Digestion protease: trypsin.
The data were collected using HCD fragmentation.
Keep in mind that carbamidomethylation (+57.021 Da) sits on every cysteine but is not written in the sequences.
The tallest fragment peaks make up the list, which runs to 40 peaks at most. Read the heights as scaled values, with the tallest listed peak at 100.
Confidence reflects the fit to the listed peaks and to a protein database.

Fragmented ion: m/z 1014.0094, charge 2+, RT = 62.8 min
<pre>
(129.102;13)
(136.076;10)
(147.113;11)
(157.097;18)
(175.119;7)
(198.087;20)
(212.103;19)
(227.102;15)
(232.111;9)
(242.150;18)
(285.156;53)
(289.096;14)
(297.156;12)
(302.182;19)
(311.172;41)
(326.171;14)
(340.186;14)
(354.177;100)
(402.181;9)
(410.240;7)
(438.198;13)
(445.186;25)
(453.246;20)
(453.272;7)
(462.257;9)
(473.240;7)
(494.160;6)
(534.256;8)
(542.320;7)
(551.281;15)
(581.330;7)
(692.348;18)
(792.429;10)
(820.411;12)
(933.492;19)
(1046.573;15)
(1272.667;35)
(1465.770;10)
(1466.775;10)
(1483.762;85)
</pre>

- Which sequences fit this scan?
  (+43.01)-LQCVPNPELLQTEDSLK (prob. 0.99)

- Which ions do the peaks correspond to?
    1483.762 y13
  285.156 b2
  311.172 int(VPN)
  1272.667 y11
  445.186 b3
  933.492 y8
  212.103 int(PN)
  242.150 int(LQ)
  692.348 y6
  157.097 b1
  551.281 int(PNPEL)
  1046.573 y9
  227.102 int(PE)
  340.186 int(PEL)
  289.096 int(QC)
  129.102 a1
  438.198 int(PNPE)
  820.411 y7
  147.113 y1
  462.257 y4
  581.330 int(PELLQ)
  453.272 int(PELL)

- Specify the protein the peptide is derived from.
  Protein VAC14 homolog (VAC14, Q08AM6), residues 717 to 733.

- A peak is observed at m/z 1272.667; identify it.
  That peak, m/z 1272.667, is y11: the last 11 residues (PELLQTEDSLK), charge 1+.

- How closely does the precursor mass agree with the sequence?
  The computed m/z is 1014.0093; the error is therefore +0.1 ppm.

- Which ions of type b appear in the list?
  b1, b2 and b3.